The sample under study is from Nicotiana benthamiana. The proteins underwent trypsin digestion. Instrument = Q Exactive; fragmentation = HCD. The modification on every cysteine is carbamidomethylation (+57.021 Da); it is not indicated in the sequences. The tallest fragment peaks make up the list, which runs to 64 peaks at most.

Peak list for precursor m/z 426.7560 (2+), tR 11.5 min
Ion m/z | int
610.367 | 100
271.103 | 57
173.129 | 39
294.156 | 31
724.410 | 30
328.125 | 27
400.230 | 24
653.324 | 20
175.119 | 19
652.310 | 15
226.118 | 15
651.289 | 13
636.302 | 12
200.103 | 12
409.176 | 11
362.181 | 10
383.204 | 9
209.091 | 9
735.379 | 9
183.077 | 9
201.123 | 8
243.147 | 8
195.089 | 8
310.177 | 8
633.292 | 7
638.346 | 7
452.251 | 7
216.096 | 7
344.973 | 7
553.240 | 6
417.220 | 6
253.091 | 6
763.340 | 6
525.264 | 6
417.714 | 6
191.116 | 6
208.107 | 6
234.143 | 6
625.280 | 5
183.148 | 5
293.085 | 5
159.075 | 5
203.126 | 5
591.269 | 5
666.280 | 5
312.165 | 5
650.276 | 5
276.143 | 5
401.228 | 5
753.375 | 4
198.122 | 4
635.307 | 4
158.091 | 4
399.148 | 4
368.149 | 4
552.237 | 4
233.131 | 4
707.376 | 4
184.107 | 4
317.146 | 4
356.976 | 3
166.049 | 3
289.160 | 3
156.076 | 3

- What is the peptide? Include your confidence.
  1) KNPIPQR | strong, 95%

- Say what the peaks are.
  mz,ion
158.091,y1-NH3
175.119,y1
226.118,b2-NH3
243.147,b2
383.204,y3-NH3
400.230,y3
610.367,y5
707.376,y6-NH3
724.410,y6

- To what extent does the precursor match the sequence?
  Referenced to the computed m/z of 426.7561, the error is -0.3 ppm.

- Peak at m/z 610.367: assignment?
  It is y5 at m/z 610.367: the last 5 residues (PIPQR), charge 1+.

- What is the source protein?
  Cytochrome c oxidase subunit 2 (LOC104227400, A0A1U7WUN1, Nicotiana sylvestris), residues 87 to 93 (shared; other genes: 2).